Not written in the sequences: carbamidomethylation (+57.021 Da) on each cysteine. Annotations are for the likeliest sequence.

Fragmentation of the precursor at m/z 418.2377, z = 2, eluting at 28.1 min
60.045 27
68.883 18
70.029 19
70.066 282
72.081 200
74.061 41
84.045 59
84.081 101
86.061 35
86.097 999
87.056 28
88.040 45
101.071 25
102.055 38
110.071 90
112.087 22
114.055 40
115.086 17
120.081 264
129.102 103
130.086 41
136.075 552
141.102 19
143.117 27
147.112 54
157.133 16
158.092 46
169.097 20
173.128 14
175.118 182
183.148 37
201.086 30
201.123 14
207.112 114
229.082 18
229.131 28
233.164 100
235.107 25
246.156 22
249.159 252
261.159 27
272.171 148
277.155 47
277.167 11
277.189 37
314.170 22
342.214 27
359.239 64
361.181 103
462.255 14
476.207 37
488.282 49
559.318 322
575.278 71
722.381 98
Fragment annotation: 175.118 y1, 246.156 y2, 359.239 y3, 488.282 y4, 559.318 y5, 722.381 y6, 277.155 b2, 158.092 y1-NH3, 229.131 y2-NH3, 342.214 y3-NH3, 249.159 a2, 201.086 internal AE, 207.112 internal YA-CO, 235.107 internal YA, 314.170 internal AEL, 84.045 imm E-H2O, 86.097 imm L/I, 102.055 imm E, 112.087 imm R-NH3, 136.075 imm Y
Shortlist:
#1 LYAELAR (confident, 99%)
Modifications: none; Intensity explained: 58%; Bond coverage: 6 of 6; Protein match: Uncharacterized protein (PHATRDRAFT_47346, B7G315); Position in protein: 517-523; Species: Phaeodactylum tricornutum

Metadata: Species: Phaeodactylum tricornutum. Experimental condition: material: cells. The protease used was trypsin. The data come from Q Exactive Plus.